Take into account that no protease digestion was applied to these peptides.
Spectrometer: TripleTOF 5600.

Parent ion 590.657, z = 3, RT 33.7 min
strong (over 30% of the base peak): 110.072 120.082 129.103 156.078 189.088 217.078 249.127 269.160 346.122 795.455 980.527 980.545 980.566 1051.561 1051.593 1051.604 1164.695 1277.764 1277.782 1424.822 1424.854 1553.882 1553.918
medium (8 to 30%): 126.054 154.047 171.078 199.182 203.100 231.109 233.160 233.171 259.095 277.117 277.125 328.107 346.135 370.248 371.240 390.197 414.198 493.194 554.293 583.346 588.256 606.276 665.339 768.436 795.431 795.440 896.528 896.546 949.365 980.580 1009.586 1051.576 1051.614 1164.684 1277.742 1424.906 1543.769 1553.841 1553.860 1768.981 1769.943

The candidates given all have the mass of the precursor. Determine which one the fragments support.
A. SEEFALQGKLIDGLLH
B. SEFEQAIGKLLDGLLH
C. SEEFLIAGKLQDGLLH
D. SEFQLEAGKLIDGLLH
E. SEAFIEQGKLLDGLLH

Answer: C

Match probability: 0.99
Ion assignments: y1 +H at 156.078, y2 +L at 269.160, y5 +DGL at 554.293, y7 +LQ at 795.440, y9 +GK at 980.545, y10 +A at 1051.593, y11 +I at 1164.684, y12 +L at 1277.764, y13 +F at 1424.822, y14 +E at 1553.860, b2 +SE at 217.078, b3 +E at 346.122, b4 +F at 493.194, b5 +L at 606.276, y6-NH3 at 665.339, y14-H2O 2+ at 768.436, b3-H2O at 328.107, b5-H2O at 588.256, a2 at 189.088, parent at 1769.943, internal EF-CO at 249.127, internal EE at 259.095, internal EF at 277.117, internal KLQ at 370.248, internal EFL at 390.197, internal LQDG at 414.198, Imm-H at 110.072, Imm-F at 120.082